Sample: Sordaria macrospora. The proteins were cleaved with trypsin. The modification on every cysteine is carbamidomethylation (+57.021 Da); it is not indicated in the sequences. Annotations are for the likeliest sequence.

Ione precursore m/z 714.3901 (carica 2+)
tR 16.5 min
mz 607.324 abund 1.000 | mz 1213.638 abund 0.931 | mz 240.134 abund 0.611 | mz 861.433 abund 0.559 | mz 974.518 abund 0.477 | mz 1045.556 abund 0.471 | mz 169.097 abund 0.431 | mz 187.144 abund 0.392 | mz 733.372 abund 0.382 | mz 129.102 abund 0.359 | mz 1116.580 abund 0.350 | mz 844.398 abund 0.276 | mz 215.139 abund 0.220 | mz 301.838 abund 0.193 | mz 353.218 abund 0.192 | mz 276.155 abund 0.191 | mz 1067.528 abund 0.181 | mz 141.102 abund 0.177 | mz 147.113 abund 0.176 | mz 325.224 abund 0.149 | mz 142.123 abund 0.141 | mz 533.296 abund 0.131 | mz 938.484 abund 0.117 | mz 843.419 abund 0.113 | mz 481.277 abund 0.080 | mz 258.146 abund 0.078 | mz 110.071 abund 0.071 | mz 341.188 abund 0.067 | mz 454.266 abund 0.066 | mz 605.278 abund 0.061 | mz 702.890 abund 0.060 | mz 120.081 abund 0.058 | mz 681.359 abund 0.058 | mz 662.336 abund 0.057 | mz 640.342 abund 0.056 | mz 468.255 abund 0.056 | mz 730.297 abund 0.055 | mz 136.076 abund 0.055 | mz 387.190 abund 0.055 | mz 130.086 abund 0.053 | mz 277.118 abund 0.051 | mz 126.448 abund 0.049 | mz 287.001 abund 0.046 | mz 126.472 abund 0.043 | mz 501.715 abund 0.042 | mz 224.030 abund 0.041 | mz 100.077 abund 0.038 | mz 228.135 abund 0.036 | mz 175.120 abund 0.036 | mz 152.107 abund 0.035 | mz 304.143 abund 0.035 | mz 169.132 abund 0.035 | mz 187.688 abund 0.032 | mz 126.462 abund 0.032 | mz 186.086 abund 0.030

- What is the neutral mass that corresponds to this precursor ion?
  With 1.00728 as the proton mass, (m/z − 1.00728) × 2 = 1426.766 Da.

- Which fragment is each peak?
  147.113	y1 +K
276.155	y2 +E
533.296	y4 +KE
662.336	y5 +E
733.372	y6 +A
861.433	y7 +Q
974.518	y8 +I
1045.556	y9 +A
1116.580	y10 +A
1213.638	y11 +P
607.324	y11++
215.139	b2 +LT
454.266	b5 +PAA
129.102	y1-H2O
130.086	y1-NH3
258.146	y2-H2O
387.190	y3-H2O
843.419	y7-H2O
844.398	y7-NH3
187.144	a2
141.102	internal PA-CO
169.097	internal PA
240.134	internal PAA
353.218	internal PAAI
481.277	internal PAAIQ

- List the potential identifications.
  LTPAAIQAEKEEK [99%]

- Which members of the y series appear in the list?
  y1, y2, y4, y5, y6, y7, y8, y9, y10 and y11.

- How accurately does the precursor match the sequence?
  The m/z should be 714.3907 in theory, so the error is -0.8 ppm.